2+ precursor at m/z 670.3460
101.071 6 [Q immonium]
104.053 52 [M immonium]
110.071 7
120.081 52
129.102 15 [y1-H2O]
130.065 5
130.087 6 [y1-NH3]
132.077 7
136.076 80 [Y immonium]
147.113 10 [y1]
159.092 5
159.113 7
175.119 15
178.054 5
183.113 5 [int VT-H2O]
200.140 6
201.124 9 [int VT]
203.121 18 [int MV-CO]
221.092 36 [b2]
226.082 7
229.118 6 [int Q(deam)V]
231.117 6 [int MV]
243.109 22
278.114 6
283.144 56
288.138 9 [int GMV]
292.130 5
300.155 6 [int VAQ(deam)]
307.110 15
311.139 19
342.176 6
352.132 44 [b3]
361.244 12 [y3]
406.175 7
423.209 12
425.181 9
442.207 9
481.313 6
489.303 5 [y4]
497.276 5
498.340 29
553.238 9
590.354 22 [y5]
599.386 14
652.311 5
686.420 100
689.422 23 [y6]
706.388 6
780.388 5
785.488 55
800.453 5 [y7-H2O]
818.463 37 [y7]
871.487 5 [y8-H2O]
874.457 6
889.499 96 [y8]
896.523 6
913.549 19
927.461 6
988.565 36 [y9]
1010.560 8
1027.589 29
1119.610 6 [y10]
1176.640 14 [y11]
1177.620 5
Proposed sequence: YGMVAQ(deam)VTQTLK - very strong
Mods: deamidation on Q6; Chemical formula: C59H98N14O19S; Precursor mass error: -5.9 ppm; Explained intensity: 49%; Order taken from the database: T10-L11

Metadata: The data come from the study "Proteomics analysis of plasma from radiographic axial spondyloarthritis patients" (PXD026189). The sample was obtained from Homo sapiens. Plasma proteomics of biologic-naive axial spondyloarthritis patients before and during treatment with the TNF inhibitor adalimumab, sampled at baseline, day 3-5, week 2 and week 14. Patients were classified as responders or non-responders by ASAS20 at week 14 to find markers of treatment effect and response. The sample: material: depleted plasma; treatment: adalimumab; clinical group: axial spondyloarthritis, non-responder. Digested with trypsin. Spectra were acquired on Q Exactive HF.